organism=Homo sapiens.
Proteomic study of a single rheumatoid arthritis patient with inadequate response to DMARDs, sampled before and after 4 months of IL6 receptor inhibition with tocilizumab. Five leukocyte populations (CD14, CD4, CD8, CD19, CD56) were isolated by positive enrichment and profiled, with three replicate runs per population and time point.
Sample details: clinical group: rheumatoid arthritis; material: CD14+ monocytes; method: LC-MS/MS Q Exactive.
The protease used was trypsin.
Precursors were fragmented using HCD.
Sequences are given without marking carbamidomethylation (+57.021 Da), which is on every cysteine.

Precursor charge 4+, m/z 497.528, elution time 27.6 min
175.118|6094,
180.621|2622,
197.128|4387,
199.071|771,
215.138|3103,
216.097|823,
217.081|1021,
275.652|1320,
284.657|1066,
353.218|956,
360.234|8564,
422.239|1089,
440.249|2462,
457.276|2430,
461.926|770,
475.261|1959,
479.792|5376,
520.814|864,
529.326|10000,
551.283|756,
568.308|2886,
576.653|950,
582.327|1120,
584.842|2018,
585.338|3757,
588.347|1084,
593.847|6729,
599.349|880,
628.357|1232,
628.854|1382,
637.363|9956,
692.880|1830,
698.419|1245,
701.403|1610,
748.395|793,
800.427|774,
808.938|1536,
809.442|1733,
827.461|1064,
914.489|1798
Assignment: EIKSQQSEVTRILDGKR
Match probability: 99%
Other contenders: none
Chemical formula: C83H147N27O29
Calculated monoisotopic mass: 1986.0858 Da
Intensity explained: 83%
Backbone bonds with an ion: 10 of 16
Source protein: SH3 domain-binding glutamic acid-rich-like protein 3 (SH3BGRL3, Q9H299)
Explained peaks: 175.12 is y1 | 360.23 is y3 | 180.62 is y3 2+ | 475.26 is y4 | 588.35 is y5 | 479.79 is y8 2+ | 529.33 is y9 2+ | 353.22 is y9 3+ | 593.85 is y10 2+ | 637.36 is y11 2+ | 808.94 is y14 2+ | 582.33 is y15 3+ | 520.81 is y9-NH3 2+ | 584.84 is y10-H2O 2+ | 585.34 is y10-NH3 2+ | 628.36 is y11-H2O 2+ | 628.85 is y11-NH3 2+ | 692.88 is y12-NH3 2+ | 800.43 is y14-NH3 2+ | 440.25 is b4-H2O | 568.31 is b5-H2O | 284.66 is b5-H2O 2+ | 215.14 is a2 | 199.07 is internal SE-H2O | 216.10 is internal SQ | 217.08 is internal SE | 457.28 is internal IKSQ | 809.44 is y14 2+ 13C